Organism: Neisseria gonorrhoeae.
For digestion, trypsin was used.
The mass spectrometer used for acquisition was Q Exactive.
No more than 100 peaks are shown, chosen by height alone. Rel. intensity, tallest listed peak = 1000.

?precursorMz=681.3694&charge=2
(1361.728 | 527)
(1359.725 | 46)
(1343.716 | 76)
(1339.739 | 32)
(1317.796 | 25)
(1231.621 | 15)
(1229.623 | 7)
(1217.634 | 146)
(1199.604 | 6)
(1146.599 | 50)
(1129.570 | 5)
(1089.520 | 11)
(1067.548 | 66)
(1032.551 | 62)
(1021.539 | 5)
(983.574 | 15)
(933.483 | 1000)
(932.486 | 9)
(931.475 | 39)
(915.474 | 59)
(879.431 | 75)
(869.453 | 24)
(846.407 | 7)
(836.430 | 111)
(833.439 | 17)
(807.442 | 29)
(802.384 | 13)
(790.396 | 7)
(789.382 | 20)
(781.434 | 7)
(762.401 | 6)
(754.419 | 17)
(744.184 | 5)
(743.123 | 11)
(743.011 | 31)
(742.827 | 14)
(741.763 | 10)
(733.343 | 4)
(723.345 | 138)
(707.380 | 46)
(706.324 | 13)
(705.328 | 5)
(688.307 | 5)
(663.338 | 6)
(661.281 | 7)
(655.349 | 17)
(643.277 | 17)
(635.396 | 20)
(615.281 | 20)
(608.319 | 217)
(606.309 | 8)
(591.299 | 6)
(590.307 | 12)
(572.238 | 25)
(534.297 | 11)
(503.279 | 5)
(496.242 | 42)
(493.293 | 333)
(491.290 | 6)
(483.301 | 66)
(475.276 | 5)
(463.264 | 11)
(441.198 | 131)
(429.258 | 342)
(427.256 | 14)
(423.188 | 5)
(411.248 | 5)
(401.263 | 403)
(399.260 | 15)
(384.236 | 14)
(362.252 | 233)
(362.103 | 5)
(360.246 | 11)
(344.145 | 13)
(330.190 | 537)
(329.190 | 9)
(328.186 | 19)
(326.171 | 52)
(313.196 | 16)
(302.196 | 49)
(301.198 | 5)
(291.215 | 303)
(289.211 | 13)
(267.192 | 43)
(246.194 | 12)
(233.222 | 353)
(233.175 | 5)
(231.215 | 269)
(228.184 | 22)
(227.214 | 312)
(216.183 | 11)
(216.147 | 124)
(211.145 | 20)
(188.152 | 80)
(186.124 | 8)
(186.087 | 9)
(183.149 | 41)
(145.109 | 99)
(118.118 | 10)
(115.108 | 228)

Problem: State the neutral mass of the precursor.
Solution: The calculation (m/z − 1.00728) × 2 returns 1360.724 Da.

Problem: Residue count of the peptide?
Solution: 10 residues.

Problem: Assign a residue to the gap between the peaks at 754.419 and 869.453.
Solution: Delta = 115.034; match: aspartate (D) (residue mass 115.027).

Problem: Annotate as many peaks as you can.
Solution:
y1+ +K[+144.1021] 291.22
y2+ +A 362.25
y3+ +M 493.29
y4+ +D 608.32
y5+ +D 723.35
y6+ +L 836.43
y7+ +P 933.48
y8+ +V 1032.55
y9+ +N 1146.60
b1+ +[+144.1021]-A 216.15
b2+ +N 330.19
b3+ +V 429.26
b6+ +PLD 754.42
b7+ +D 869.45
y4-H2O+ 590.31
y4-NH3+ 591.30
y5-NH3+ 706.32
y7-H2O+ 915.47
y9-NH3+ 1129.57
b3-H2O+ 411.25
a1+ 188.15
a2+ 302.20
a3+ 401.26
precursor+ 1361.73
int(PL-CO) 183.15
int(PL) 211.15
int(PLD) 326.17
int(LDD) 344.15
int(DDM) 362.10
int(PLDD) 441.20
int(PLDDM) 572.24
int(PLDDMA) 643.28
intact tag 145.11
tag reporter 115.11

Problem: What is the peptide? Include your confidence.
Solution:
* [+144.1021]-ANVPLDDMAK[+144.1021], 99%

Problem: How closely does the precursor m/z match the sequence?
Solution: Using the theoretical m/z of 681.3705, one obtains an error of -1.6 ppm.

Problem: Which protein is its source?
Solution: Predicted 3'-5' exonuclease PolB-like domain-containing protein (ESCNG_220036, A0AB74EQJ5), residues 174 to 183; number of other genes with the same peptide: 2.